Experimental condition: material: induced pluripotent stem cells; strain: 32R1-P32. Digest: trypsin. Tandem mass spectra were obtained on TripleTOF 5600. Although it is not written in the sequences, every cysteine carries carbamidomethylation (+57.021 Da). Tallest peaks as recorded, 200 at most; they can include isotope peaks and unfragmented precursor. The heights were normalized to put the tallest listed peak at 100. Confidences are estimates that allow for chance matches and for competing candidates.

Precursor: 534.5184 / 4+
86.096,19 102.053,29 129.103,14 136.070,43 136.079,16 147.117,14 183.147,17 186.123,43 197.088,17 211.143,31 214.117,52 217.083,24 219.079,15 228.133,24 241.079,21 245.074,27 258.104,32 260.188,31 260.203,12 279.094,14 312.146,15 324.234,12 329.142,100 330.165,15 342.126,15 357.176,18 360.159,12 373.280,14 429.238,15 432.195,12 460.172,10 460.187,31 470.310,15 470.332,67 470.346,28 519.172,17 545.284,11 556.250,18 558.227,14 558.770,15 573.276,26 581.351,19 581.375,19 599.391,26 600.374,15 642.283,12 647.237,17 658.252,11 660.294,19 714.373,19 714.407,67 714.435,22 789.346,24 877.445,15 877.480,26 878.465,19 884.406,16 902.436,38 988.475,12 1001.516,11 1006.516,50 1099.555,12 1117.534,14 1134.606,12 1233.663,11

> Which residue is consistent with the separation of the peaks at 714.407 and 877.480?
The residue mass of tyrosine (Y) is 163.063, which matches the gap of 163.073.

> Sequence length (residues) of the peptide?
Its length is 18 residues.

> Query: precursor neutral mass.
A neutral mass of 2134.044 Da follows from (m/z − 1.00728) × 4.

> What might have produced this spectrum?
1) NVDMLSELVQEYDEPILK (high, 99%)

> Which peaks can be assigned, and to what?
- 260.20: y_2
- 373.28: y_3
- 470.33: y_4
- 714.41: y_6
- 877.48: y_7
- 1006.52: y_8
- 1233.66: y_10
- 214.12: b_2
- 329.14: b_3
- 460.19: b_4
- 573.28: b_5
- 660.29: b_6
- 789.35: b_7
- 902.44: b_8
- 1001.52: b_9
- 129.10: y_1-H2O
- 581.38: y_5-H2O
- 1117.53: y_9-NH3
- 197.09: b_2-NH3
- 556.25: b_5-NH3
- 642.28: b_6-H2O
- 884.41: b_8-H2O
- 186.12: a_2
- 432.20: a_4
- 211.14: internal-PI
- 217.08: internal-SE
- 228.13: internal-VQ
- 330.17: internal-LSE
- 357.18: internal-VQE
- 360.16: internal-DML
- 429.24: internal-SELV
- 86.10: imm. L/I